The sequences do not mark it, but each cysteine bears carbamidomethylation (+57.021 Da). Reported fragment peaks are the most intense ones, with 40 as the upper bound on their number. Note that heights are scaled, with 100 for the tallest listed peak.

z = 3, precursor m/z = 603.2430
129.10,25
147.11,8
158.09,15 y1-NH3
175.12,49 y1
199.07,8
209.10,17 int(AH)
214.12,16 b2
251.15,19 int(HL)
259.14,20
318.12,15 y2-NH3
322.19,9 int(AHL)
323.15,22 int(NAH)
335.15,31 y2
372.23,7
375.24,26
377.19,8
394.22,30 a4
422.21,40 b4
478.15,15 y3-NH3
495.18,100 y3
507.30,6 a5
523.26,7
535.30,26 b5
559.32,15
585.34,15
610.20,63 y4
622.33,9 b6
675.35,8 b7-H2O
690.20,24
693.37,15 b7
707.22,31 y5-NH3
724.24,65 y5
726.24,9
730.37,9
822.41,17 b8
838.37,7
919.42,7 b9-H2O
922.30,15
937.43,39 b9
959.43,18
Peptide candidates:
* VNAHLSAEDM(ox)NDCCR 99%
Modified residues: oxidation on M10 | Elemental formula: C68H110N24O28S3 | Precursor error: -0.7 ppm | Explained intensity: 75% | Cleavages seen: 12 of 14 | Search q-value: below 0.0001 | Protein: Cathepsin B-like cysteine proteinase (MEDL_62727, A0A8S3UY23) | Measured neutral mass: 1806.707 Da | Stretches of unproven order: V1-N2, A3-H4

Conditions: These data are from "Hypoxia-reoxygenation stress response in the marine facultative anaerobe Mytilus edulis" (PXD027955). The biological material was derived from Mytilus edulis. Sample conditions: material: digestive gland mitochondria; extract: phosphoprotein enrichment; treatment: hypoxia-reoxygenation (10 min anoxia, 15 min reoxygenation). Enzymatic digestion was performed using trypsin. The instrument in this experiment was Q Exactive.